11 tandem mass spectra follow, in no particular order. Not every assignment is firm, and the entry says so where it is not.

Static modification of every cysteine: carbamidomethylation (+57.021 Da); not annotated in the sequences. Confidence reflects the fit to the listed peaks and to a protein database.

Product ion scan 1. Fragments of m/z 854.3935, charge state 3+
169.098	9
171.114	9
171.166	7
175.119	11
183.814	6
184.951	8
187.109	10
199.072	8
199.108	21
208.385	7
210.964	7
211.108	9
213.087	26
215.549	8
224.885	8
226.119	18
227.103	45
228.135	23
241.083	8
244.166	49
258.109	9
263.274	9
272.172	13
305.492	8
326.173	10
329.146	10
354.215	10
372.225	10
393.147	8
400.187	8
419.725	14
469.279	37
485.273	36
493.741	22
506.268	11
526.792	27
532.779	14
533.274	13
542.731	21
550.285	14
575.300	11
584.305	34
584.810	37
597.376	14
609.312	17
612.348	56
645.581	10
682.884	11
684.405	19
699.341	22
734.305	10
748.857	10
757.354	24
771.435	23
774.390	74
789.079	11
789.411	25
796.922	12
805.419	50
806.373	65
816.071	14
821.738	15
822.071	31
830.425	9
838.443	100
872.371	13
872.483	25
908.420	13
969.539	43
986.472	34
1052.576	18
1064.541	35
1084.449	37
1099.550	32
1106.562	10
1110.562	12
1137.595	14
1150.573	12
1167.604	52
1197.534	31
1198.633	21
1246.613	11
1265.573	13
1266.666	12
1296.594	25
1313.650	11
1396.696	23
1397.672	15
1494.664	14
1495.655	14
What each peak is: 244.166 (y2) | 372.225 (y3) | 469.279 (y4) | 597.376 (y5) | 684.405 (y6) | 771.435 (y7) | 872.483 (y8) | 969.539 (y9) | 485.273 (y9²⁺) | 1150.573 (y10) | 1265.573 (y11) | 187.109 (b2) | 506.268 (b4) | 872.371 (b7) | 1084.449 (b9) | 542.731 (b9²⁺) | 1197.534 (b10) | 1296.594 (b11) | 354.215 (y3-H2O) | 1052.576 (y10-H3PO4) | 526.792 (y10-H3PO4²⁺) | 1167.604 (y11-H3PO4) | 584.305 (y11-H3PO4²⁺) | 1266.666 (y12-H3PO4) | 169.098 (b2-H2O) | 774.390 (b7-H3PO4) | 986.472 (b9-H3PO4) | 493.741 (b9-H3PO4²⁺) | 1099.550 (b10-H3PO4) | 550.285 (b10-H3PO4²⁺) | 1198.633 (b11-H3PO4) | 1313.650 (b12-H3PO4) | 1494.664 (b13-H3PO4) | 821.738 (p-H3PO4³⁺) | 171.114 (int. PT-CO) | 199.108 (int. PT) | 213.087 (int. PD) | 226.119 (int. QP) | 326.173 (int. PDL) | 584.810 (y11-H3PO4²⁺ iso1) | 822.071 (p-H3PO4³⁺ iso1) | 1495.655 (b13-H3PO4 iso1)
Potential peptides:
- VSYRAS(ph)QPDLVDT(ph)PTSSKPQPK - probable
- VS(ph)YRASQPDLVDT(ph)PTSSKPQPK - outside chance
Monoisotopic mass: 2560.1612 Da

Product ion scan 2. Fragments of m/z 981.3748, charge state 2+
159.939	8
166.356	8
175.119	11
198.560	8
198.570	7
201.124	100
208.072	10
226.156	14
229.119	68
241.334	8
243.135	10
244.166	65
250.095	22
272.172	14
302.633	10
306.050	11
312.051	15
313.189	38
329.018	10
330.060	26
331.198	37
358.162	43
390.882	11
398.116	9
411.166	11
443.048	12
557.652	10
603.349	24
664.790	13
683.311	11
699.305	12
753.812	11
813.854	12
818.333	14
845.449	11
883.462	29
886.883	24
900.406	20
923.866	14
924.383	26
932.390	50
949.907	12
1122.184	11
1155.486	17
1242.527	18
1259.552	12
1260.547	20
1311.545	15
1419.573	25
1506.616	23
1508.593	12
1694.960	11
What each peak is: 244.166 (y2) | 411.166 (y3) | 683.311 (y6) | 923.866 (y16²⁺) | 229.119 (b2) | 358.162 (b3) | 226.156 (y2-H2O) | 313.189 (y3-H3PO4) | 1259.552 (y12-H3PO4) | 1506.616 (y14-H3PO4) | 753.812 (y14-H3PO4²⁺) | 818.333 (y15-H3PO4²⁺) | 201.124 (a2) | 932.390 (p-H3PO4²⁺) | 243.135 (int. LE)
Potential peptides:
- DLESCSDDDNQGSKS(ph)PK - favoured
- DLESCS(ph)DDDNQGSKSPK - outside chance

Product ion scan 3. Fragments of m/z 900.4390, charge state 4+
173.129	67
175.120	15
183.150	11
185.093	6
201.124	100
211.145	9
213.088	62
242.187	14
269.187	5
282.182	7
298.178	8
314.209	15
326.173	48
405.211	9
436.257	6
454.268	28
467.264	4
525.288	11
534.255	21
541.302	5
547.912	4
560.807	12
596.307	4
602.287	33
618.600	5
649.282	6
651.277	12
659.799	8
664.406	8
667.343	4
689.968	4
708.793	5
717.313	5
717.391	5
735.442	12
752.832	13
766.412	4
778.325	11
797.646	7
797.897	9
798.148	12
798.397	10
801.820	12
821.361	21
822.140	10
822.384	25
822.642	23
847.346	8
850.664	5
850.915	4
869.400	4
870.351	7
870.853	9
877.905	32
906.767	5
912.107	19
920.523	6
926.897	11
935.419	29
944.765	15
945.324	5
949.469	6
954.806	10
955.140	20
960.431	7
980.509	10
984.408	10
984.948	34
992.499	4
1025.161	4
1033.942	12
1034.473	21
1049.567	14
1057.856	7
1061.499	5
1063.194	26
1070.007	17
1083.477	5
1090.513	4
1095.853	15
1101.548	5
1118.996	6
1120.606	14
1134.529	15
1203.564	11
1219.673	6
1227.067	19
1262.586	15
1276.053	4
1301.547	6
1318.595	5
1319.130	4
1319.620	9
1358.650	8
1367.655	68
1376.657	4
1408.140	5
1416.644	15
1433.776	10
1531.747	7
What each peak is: 175.120 (y1) | 405.211 (y3) | 534.255 (y4) | 649.282 (y5) | 778.325 (y6) | 945.324 (y7) | 1301.547 (y10) | 651.277 (y10²⁺) | 708.793 (y11²⁺) | 801.820 (y13²⁺) | 870.351 (y14²⁺) | 926.897 (y15²⁺) | 984.408 (y16²⁺) | 1033.942 (y17²⁺) | 1083.477 (y18²⁺) | 1118.996 (y19²⁺) | 1276.053 (y22²⁺) | 1416.644 (y25²⁺) | 944.765 (y25³⁺) | 1025.161 (y27³⁺) | 1095.853 (y29³⁺) | 822.140 (y29⁴⁺) | 201.124 (b2) | 314.209 (b3) | 847.346 (y7-H3PO4) | 960.431 (y8-H3PO4) | 1203.564 (y10-H3PO4) | 602.287 (y10-H3PO4²⁺) | 1318.595 (y11-H3PO4) | 659.799 (y11-H3PO4²⁺) | 717.313 (y12-H3PO4²⁺) | 752.832 (y13-H3PO4²⁺) | 821.361 (y14-H3PO4²⁺) | 877.905 (y15-H3PO4²⁺) | 935.419 (y16-H3PO4²⁺) | 984.948 (y17-H3PO4²⁺) | 1070.007 (y19-H3PO4²⁺) | 1134.529 (y20-H3PO4²⁺) | 1227.067 (y22-H3PO4²⁺) | 1262.586 (y23-H3PO4²⁺) | 1319.130 (y24-H3PO4²⁺) | 1367.655 (y25-H3PO4²⁺) | 1408.140 (y25-NH3²⁺) | 173.129 (a2) | 183.150 (int. IP-CO) | 185.093 (int. PD-CO) | 211.145 (int. IP) | 213.088 (int. PD) | 242.187 (int. IK) | 282.182 (int. PLA) | 326.173 (int. IPD) | 454.268 (int. PDIK) | 467.264 (int. PLAGQ) | 596.307 (int. PLAGQE) | 664.406 (int. PDIKPL) | 822.384 (y29⁴⁺ iso1) | 822.642 (y29⁴⁺ iso2) | 870.853 (y14²⁺ iso1) | 1319.620 (y24-H3PO4²⁺ iso1)
Potential peptides:
- SLIPDIKPLAGQEAVVDLHADDSRIS(ph)EDETER - secure
Monoisotopic mass: 3597.7200 Da

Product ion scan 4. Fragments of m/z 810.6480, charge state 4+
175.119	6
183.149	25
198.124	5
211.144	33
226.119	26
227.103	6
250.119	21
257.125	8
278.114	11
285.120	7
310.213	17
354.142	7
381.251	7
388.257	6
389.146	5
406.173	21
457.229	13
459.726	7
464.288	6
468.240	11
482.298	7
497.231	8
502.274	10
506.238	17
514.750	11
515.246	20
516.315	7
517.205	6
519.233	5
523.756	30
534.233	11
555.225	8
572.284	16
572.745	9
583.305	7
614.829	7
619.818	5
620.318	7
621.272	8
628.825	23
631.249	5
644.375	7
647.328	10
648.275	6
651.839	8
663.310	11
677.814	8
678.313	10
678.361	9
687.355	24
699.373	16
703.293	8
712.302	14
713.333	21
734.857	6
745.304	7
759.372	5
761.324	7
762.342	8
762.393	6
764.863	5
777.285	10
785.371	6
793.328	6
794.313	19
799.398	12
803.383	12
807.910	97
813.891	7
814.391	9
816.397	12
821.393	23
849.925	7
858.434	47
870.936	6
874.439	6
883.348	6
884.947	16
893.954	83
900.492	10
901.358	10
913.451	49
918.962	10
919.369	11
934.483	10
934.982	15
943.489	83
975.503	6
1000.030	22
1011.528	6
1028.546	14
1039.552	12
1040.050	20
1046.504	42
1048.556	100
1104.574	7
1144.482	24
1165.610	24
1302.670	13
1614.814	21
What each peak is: 388.257 (y3) | 516.315 (y4) | 644.375 (y5) | 900.492 (y7) | 1028.546 (y8) | 1165.610 (y9) | 583.305 (y9²⁺) | 1302.670 (y10) | 651.839 (y10²⁺) | 1614.814 (y13) | 807.910 (y13²⁺) | 858.434 (y14²⁺) | 893.954 (y15²⁺) | 943.489 (y16²⁺) | 1000.030 (y17²⁺) | 1048.556 (y18²⁺) | 699.373 (y18³⁺) | 745.304 (b7) | 278.114 (b8³⁺) | 919.369 (b9) | 1144.482 (b11) | 572.745 (b11²⁺) | 621.272 (b12²⁺) | 677.814 (b13²⁺) | 1011.528 (y8-NH3) | 799.398 (y13-NH3²⁺) | 849.925 (y14-NH3²⁺) | 884.947 (y15-H2O²⁺) | 934.483 (y16-H2O²⁺) | 934.982 (y16-NH3²⁺) | 1039.552 (y18-H2O²⁺) | 1040.050 (y18-NH3²⁺) | 285.120 (b4-H3PO4) | 519.233 (b6-H3PO4) | 647.328 (b7-H3PO4) | 821.393 (b9-H3PO4) | 901.358 (b9-H2O) | 459.726 (b10-H3PO4²⁺) | 1046.504 (b11-H3PO4) | 523.756 (b11-H3PO4²⁺) | 572.284 (b12-H3PO4²⁺) | 628.825 (b13-H3PO4²⁺) | 678.361 (b14-H3PO4²⁺) | 183.149 (int. PL-CO) | 198.124 (int. PQ-CO) | 211.144 (int. PL) | 226.119 (int. PQ) | 257.125 (int. QQ) | 310.213 (int. PLV) | 381.251 (int. PLVA) | 482.298 (int. PLVAT) | 678.313 (b13²⁺ iso1)
Potential peptides:
- GSAS(ph)PHKSSPQPLVATPSQHHQQQQQQIK - favoured
- GS(ph)ASPHKSSPQPLVATPSQHHQQQQQQIK - outside chance

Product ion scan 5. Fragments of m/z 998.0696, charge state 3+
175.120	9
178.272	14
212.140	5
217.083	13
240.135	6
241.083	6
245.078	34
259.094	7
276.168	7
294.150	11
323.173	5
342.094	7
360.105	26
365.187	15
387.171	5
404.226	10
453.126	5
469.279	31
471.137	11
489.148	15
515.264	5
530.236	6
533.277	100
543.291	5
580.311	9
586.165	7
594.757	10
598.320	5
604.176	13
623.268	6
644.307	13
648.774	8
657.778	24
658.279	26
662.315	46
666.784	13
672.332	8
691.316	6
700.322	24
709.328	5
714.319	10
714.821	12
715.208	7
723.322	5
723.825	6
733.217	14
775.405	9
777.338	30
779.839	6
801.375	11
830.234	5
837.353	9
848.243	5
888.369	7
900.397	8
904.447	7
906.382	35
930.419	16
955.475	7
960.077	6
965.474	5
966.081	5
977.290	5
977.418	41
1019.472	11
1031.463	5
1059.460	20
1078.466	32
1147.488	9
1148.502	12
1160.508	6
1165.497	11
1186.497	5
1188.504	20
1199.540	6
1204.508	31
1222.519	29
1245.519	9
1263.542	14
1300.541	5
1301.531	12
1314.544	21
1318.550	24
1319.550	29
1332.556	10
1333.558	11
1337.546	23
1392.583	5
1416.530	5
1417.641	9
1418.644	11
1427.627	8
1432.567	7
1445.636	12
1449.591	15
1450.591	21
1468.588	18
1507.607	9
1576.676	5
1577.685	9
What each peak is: 175.120 (y1) | 276.168 (y2) | 404.226 (y3) | 662.315 (y5) | 777.338 (y6) | 906.382 (y7) | 977.418 (y8) | 1078.466 (y9) | 1416.530 (y12) | 1432.567 (y24²⁺) | 543.291 (b4) | 672.332 (b5) | 801.375 (b6) | 930.419 (b7) | 1059.460 (b8) | 530.236 (b8²⁺) | 1188.504 (b9) | 594.757 (b9²⁺) | 1245.519 (b10) | 623.268 (b10²⁺) | 1332.556 (b11) | 666.784 (b11²⁺) | 1445.636 (b12) | 723.322 (b12²⁺) | 1576.676 (b13) | 515.264 (y4-H2O) | 644.307 (y5-H2O) | 888.369 (y7-H2O) | 1147.488 (y10-H3PO4) | 1204.508 (y11-H3PO4) | 1318.550 (y12-H3PO4) | 1449.591 (y13-H3PO4) | 1314.544 (b11-H2O) | 657.778 (b11-H2O²⁺) | 1427.627 (b12-H2O) | 714.319 (b12-H2O²⁺) | 779.839 (b13-H2O²⁺) | 837.353 (b14-NH3²⁺) | 1031.463 (a8) | 1160.508 (a9) | 1417.641 (a12) | 217.083 (int. ED-CO) | 241.083 (int. EE-H2O) | 245.078 (int. ED) | 259.094 (int. EE) | 658.279 (b11-H2O²⁺ iso1) | 714.821 (b12-H2O²⁺ iso1) | 723.825 (b12²⁺ iso1) | 1148.502 (y10-H3PO4 iso1) | 1319.550 (y12-H3PO4 iso1) | 1333.558 (b11 iso1) | 1418.644 (a12 iso1) | 1450.591 (y13-H3PO4 iso1) | 1577.685 (b13 iso1)
Potential peptides:
- KREEEEEEEGSIMNGS(ph)TAEDEEQTR - probable
Monoisotopic mass: 2991.1925 Da

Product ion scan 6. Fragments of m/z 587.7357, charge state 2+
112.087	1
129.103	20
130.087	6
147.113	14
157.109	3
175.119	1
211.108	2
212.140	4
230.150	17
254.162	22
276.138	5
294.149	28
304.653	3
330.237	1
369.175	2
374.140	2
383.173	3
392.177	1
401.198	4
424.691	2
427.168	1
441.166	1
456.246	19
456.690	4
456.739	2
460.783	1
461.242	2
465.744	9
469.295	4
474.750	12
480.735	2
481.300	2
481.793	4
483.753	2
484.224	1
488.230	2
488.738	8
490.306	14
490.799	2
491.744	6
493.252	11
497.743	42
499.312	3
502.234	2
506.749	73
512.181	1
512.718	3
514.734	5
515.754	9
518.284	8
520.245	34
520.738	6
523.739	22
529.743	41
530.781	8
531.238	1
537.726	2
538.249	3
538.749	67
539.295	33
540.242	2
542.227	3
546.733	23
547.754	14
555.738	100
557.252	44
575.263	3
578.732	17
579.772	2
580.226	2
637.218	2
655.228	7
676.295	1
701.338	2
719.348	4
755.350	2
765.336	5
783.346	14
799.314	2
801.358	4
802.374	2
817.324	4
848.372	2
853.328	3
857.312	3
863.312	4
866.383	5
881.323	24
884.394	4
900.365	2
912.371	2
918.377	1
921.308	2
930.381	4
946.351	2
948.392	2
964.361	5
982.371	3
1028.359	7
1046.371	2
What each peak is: 147.113 (y1) | 294.149 (y2) | 520.245 (y4) | 921.308 (y7) | 254.162 (b2) | 401.198 (b3) | 488.230 (b4) | 655.228 (b5) | 881.323 (b7) | 441.166 (b7²⁺) | 1028.359 (b8) | 129.103 (y1-H2O) | 130.087 (y1-NH3) | 230.150 (y2-CH4SO) | 276.138 (y2-H2O) | 456.246 (y4-CH4SO) | 502.234 (y4-H2O) | 676.295 (y6-H3PO4) | 857.312 (y7-CH4SO) | 557.252 (b5-H3PO4) | 637.218 (b5-H2O) | 783.346 (b7-H3PO4) | 817.324 (b7-CH4SO) | 863.312 (b7-H2O) | 392.177 (b7-H3PO4²⁺) | 930.381 (b8-H3PO4) | 964.361 (b8-CH4SO) | 853.328 (a7) | 538.749 (p-H3PO4²⁺) | 555.738 (p-CH4SO²⁺) | 578.732 (p-H2O²⁺) | 374.140 (int. PEM(ox)) | 112.087 (imm(R-NH3))
Potential peptides:
- RPM(ox)SS(ph)PEM(ox)K - probable
Monoisotopic mass: 1173.4559 Da

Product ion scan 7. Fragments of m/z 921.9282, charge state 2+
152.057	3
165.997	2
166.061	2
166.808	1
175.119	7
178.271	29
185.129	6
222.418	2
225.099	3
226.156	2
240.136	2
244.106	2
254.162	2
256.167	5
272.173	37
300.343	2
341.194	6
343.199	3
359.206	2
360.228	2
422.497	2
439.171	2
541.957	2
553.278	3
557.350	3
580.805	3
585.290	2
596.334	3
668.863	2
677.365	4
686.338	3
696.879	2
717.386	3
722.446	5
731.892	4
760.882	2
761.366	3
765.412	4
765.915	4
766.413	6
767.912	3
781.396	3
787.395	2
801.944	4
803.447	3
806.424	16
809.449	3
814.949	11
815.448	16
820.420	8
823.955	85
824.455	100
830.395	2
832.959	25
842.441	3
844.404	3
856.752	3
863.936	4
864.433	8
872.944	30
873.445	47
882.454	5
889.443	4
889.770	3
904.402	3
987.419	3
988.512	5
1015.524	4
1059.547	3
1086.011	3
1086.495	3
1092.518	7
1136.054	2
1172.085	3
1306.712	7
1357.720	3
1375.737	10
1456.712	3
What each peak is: 175.119 (y1) | 272.173 (y2) | 439.171 (y3) | 820.420 (y6) | 987.419 (y7) | 1086.495 (y8) | 185.129 (b2) | 256.167 (b3) | 585.290 (b6) | 686.338 (b7) | 254.162 (y2-H2O) | 341.194 (y3-H3PO4) | 722.446 (y6-H3PO4) | 889.443 (y7-H3PO4) | 988.512 (y8-H3PO4) | 1059.547 (y9-H3PO4) | 580.805 (y10-H3PO4²⁺) | 1306.712 (b13-H3PO4) | 872.944 (p-H3PO4²⁺) | 873.445 (p-H3PO4²⁺ iso1)
Potential peptides:
- LAAAEETAVS(ph)PRKS(ph)PR - secure
Monoisotopic mass: 1841.8438 Da

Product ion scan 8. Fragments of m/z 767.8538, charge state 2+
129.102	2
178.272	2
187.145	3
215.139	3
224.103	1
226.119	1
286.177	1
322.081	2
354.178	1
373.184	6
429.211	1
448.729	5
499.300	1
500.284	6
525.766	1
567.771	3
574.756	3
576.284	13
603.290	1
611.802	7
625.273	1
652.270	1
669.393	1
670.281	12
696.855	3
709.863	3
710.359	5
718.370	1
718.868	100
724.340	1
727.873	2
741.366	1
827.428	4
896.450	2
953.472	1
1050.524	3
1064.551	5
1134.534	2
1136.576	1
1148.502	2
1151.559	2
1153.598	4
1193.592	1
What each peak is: none made
Potential peptides: unknown

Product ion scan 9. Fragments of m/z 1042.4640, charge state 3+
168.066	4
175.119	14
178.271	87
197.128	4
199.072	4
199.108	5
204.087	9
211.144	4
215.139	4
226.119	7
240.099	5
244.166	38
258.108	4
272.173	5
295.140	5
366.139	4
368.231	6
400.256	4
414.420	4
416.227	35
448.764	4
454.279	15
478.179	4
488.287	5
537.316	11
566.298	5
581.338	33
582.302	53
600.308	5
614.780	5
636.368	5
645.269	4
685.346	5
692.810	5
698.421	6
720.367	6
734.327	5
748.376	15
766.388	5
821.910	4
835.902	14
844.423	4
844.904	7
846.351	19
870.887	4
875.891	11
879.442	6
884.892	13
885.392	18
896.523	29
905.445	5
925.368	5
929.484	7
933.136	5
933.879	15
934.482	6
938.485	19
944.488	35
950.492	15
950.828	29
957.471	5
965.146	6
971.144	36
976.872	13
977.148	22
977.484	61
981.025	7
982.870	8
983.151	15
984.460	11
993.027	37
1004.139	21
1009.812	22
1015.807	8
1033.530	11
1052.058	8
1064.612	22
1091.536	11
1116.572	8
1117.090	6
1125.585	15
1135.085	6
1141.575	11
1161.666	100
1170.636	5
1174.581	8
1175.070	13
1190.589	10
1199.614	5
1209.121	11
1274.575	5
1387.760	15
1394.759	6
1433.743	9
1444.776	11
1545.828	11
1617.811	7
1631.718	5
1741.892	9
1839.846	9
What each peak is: 175.119 (y1) | 488.287 (y4) | 698.421 (y6) | 896.523 (y8) | 448.764 (y8²⁺) | 1064.612 (y10) | 1161.666 (y11) | 581.338 (y11²⁺) | 1387.760 (y13) | 1444.776 (y14) | 1545.828 (y15) | 1091.536 (y20²⁺) | 416.227 (b4) | 982.870 (b17²⁺) | 1174.581 (y22-H3PO4²⁺) | 582.302 (b6-H3PO4) | 846.351 (b8-H3PO4) | 614.780 (b11-H3PO4²⁺) | 933.879 (b17-H3PO4²⁺) | 1009.812 (p-H3PO4³⁺) | 1175.070 (y22-H3PO4²⁺ iso1)
Potential peptides:
- SATRPS(ph)PS(ph)PERSS(ph)TGPEPPAPTPLLAER - uncertain
- SATRPS(ph)PS(ph)PERS(ph)STGPEPPAPTPLLAER - outside chance
- SATRPS(ph)PS(ph)PERSST(ph)GPEPPAPTPLLAER - outside chance

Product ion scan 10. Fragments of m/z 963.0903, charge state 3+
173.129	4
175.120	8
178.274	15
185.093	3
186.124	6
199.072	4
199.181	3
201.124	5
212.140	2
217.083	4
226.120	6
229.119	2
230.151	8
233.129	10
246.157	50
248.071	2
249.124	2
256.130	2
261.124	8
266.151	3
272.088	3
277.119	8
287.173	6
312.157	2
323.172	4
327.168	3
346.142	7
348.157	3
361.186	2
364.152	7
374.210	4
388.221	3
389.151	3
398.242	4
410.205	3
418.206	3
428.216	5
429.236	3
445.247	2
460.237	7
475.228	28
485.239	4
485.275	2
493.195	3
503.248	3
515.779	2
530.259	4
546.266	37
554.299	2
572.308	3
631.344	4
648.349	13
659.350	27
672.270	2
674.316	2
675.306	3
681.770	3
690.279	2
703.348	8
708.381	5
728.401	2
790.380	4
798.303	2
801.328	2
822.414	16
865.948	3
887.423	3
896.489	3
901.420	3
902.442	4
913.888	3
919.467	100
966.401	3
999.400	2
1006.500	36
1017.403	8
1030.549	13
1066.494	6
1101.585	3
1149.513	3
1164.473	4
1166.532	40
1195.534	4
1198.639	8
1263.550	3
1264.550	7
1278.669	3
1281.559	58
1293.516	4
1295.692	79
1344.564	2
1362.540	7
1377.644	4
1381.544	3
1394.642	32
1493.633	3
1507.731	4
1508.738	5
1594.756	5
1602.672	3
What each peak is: 175.120 (y1) | 246.157 (y2) | 361.186 (y3) | 418.206 (y4) | 475.228 (y5) | 546.266 (y6) | 659.350 (y7) | 822.414 (y8) | 919.467 (y9) | 460.237 (y9²⁺) | 1006.500 (y10) | 1166.532 (y11) | 1281.559 (y12) | 1394.642 (y13) | 1507.731 (y14) | 1594.756 (y15) | 230.151 (b2) | 801.328 (b7) | 1017.403 (b9) | 1164.473 (b10) | 1293.516 (b11) | 1493.633 (b13) | 902.442 (y9-NH3) | 1149.513 (y11-NH3) | 1263.550 (y12-H2O) | 212.140 (b2-H2O) | 398.242 (b4-H3PO4) | 485.275 (b5-H3PO4) | 572.308 (b6-H3PO4) | 703.348 (b7-H3PO4) | 790.380 (b8-H3PO4) | 1066.494 (b10-H3PO4) | 1195.534 (b11-H3PO4) | 1362.540 (b12-H2O) | 681.770 (b12-H2O²⁺) | 1508.738 (b14-H3PO4) | 173.129 (int. SL-CO) | 185.093 (int. SP) | 199.072 (int. SE-H2O) | 201.124 (int. SL) | 217.083 (int. SE) | 229.119 (int. LD) | 233.129 (int. PY-CO) | 248.071 (int. CS) | 249.124 (int. EF-CO) | 261.124 (int. PY) | 277.119 (int. EF) | 346.142 (int. SEF-H2O) | 348.157 (int. SPY) | 364.152 (int. SEF) | 374.210 (int. PYL) | 389.151 (int. LDC) | 429.236 (int. SLLD) | 445.247 (int. PYLA) | 493.195 (int. SEFE)
Potential peptides:
- TKS(ph)VSSMSEFESLLDCSPYLAGGDAR - uncertain
- TKSVS(ph)SMSEFESLLDCSPYLAGGDAR - outside chance
- TKSVSS(ph)MSEFESLLDCSPYLAGGDAR - outside chance

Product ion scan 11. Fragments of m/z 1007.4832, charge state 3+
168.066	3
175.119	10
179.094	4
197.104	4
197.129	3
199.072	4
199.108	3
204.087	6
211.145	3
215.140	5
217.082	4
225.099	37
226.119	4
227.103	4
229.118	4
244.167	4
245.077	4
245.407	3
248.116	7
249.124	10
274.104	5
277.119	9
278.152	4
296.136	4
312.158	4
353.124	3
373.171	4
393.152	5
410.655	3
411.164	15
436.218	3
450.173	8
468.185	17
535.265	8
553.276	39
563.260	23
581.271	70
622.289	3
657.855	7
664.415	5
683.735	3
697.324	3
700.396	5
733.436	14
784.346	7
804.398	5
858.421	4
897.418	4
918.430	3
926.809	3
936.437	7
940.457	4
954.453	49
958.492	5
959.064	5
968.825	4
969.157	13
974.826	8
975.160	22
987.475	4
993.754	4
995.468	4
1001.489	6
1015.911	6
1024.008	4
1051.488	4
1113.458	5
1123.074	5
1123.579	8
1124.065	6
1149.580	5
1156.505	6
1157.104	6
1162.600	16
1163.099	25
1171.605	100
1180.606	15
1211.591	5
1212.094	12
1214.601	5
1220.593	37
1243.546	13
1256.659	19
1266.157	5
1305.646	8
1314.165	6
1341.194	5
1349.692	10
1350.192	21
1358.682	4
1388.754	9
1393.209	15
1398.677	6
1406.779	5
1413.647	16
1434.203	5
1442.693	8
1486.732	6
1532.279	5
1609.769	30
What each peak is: 175.119 (y1) | 436.218 (y4) | 784.346 (y8) | 954.453 (y10) | 1156.505 (y12) | 1243.546 (y13) | 1413.647 (y15) | 1609.769 (y17) | 1220.593 (y24²⁺) | 1305.646 (y26²⁺) | 1398.677 (y28²⁺) | 225.099 (b2) | 296.136 (b3) | 411.164 (b4) | 468.185 (b5) | 581.271 (b6) | 804.398 (b15²⁺) | 936.437 (y10-H2O) | 1123.074 (y23-H3PO4²⁺) | 1171.605 (y24-H3PO4²⁺) | 1211.591 (y24-H2O²⁺) | 1256.659 (y26-H3PO4²⁺) | 1314.165 (y27-H3PO4²⁺) | 1349.692 (y28-H3PO4²⁺) | 1393.209 (y29-H3PO4²⁺) | 393.152 (b4-H2O) | 450.173 (b5-H2O) | 563.260 (b6-H2O) | 858.421 (b9-H2O) | 1157.104 (b24-H3PO4²⁺) | 197.104 (a2) | 553.276 (a6) | 974.826 (p-H3PO4³⁺) | 1001.489 (p-H2O³⁺) | 197.129 (int. PV) | 199.108 (int. PT) | 211.145 (int. IP) | 274.104 (int. SAD) | 373.171 (int. SDGI) | 664.415 (int. PPTVLR) | 975.160 (p-H3PO4³⁺ iso1) | 1123.579 (y23-H3PO4²⁺ iso1) | 1124.065 (y23-H3PO4²⁺ iso2) | 1212.094 (y24-H2O²⁺ iso1) | 1350.192 (y28-H3PO4²⁺ iso1)
Potential peptides:
- HSADGIPPTVLRS(ph)PVGLSSDGISSSSSSSR - probable
- HSADGIPPT(ph)VLRSPVGLSSDGISSSSSSSR - outside chance
Monoisotopic mass: 3019.4248 Da

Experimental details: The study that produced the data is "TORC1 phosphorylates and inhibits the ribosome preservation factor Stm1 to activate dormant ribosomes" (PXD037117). Species in the dataset: Saccharomyces cerevisiae and Homo sapiens. Cells lysed in guanidine HCl, reduced, alkylated with chloroacetamide, trypsin digested, C18 desalted, Fe(III)-IMAC phosphopeptide enrichment; EASY-nLC 1200 C18 nanoLC, Orbitrap Fusion Lumos DDA with HCD and Orbitrap MS2. Instrument | Orbitrap Fusion Lumos.